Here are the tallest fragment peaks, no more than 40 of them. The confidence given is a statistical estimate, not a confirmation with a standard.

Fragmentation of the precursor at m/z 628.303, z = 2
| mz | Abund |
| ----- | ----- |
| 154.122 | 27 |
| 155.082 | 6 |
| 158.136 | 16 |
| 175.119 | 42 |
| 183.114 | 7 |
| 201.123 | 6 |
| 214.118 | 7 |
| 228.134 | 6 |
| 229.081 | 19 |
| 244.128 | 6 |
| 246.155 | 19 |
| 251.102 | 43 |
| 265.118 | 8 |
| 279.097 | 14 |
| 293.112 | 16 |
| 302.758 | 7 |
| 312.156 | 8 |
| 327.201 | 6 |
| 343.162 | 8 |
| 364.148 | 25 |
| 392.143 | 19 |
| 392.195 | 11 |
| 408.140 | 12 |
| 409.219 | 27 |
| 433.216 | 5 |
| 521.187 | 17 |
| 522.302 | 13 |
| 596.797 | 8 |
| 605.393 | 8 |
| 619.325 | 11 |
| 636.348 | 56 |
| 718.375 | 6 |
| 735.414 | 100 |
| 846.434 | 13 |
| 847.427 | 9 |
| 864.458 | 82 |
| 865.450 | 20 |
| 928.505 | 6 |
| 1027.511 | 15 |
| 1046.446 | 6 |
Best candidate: [Acetyl]-ADYEVNLYAR [0.99]
Formula: C56H82N14O19
Cleavages seen: 8 of 9
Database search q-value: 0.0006
Protein: CobW C-terminal domain-containing protein (CHLRE_03g175700v5, A0A2K3DXD6)
Protein positions: 2-11
Labelled peaks: {"175.119": "y1", "214.118": "internal VN", "228.134": "internal NL", "229.081": "b2", "246.155": "y2", "251.102": "internal DY-28", "265.118": "internal YE-28", "279.097": "internal DY", "293.112": "internal YE", "327.201": "internal VNL", "343.162": "internal EVN", "364.148": "a3", "392.143": "b3", "392.195": "y3-17", "408.140": "internal DYE", "409.219": "y3", "521.187": "b4", "522.302": "y4", "619.325": "y5-17", "636.348": "y5", "735.414": "y6", "847.427": "y7-17", "864.458": "y7", "1027.511": "y8"}

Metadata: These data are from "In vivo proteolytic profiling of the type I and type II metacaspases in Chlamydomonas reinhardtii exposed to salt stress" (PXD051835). Origin (species): Chlamydomonas reinhardtii. Sample conditions: material: cells; extract: N-terminal peptides enriched by strong cation exchange; mix: wild type (light label) and metacaspase mutant (heavy label). Proteolysis: trypsin. Fragmentation was carried out by HCD, with Q Exactive HF as the instrument.